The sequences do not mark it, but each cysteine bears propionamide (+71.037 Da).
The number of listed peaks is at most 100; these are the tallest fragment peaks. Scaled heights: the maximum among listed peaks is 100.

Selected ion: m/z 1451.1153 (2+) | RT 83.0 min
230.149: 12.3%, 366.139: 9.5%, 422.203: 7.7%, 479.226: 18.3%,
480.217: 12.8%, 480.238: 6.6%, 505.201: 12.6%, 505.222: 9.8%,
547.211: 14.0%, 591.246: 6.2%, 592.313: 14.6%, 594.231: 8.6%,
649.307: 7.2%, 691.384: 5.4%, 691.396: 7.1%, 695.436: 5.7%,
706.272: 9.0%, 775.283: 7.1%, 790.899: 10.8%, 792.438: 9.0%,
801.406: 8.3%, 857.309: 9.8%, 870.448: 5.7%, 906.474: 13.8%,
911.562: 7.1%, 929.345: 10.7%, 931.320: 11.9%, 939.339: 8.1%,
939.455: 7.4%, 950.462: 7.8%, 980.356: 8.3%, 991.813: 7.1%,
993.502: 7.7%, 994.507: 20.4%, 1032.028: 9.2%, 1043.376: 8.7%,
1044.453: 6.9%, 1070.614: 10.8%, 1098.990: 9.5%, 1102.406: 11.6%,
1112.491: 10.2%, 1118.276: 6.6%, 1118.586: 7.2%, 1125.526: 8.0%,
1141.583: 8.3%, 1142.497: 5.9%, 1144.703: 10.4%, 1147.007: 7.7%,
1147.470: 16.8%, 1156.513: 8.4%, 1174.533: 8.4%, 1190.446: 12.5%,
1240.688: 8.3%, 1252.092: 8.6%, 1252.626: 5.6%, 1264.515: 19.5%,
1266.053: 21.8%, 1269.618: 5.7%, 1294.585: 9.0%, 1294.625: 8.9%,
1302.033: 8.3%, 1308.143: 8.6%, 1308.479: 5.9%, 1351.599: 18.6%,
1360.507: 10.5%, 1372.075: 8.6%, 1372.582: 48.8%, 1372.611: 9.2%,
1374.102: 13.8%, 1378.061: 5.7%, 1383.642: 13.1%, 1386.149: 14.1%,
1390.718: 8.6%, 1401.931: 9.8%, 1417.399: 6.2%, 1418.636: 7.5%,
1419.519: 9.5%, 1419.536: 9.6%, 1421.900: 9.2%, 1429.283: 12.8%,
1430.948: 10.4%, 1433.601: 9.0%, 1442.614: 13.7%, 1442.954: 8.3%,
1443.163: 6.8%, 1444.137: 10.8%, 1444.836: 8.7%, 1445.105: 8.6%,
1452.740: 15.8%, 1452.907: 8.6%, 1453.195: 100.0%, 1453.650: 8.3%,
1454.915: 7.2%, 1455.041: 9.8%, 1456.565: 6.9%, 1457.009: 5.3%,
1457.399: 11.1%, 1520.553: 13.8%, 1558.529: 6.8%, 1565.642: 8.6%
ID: ASPDGYDCYFDNVGGEFSNTVIGQM[+15.9949]K
Est. probability: 99%
PTMs: oxidation on M25 | Elemental formula: C125H181N31O45S2 | Monoisotopic mass: 2900.2269 Da | Mass error: -3.7 ppm | Intensity explained: 20% | Backbone bonds with an ion: 16 of 25 | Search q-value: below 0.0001 | Precursor neutral mass: 2900.216 Da
Peak identities: 422.20 y3; 479.23 y4; 592.31 y5; 691.38 y6; 792.44 y7; 906.47 y8; 993.50 y9; 1269.62 y11; 1383.64 y13; 1266.05 y22^2; 1372.08 y24^2; 591.25 b6; 706.27 b7; 1043.38 b9; 1190.45 b10; 1419.52 b12; 230.15 y2-CH4SO; 1147.01 y20-H2O^2; 1147.47 y20-NH3^2; 1442.61 precursor-NH3^2

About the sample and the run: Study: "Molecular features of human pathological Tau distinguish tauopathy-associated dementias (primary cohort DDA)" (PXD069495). Sample from Homo sapiens. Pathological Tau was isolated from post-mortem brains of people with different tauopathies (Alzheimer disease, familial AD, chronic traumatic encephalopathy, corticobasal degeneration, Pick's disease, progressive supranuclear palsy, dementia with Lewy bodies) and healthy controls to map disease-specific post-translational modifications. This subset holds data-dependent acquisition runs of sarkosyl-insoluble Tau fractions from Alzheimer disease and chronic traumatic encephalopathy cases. Sample conditions: material: cerebral cortex; clinical group: chronic traumatic encephalopathy; extract: sarkosyl-insoluble fraction. Proteolysis was carried out with trypsin. Analysis was carried out on timsTOF Pro.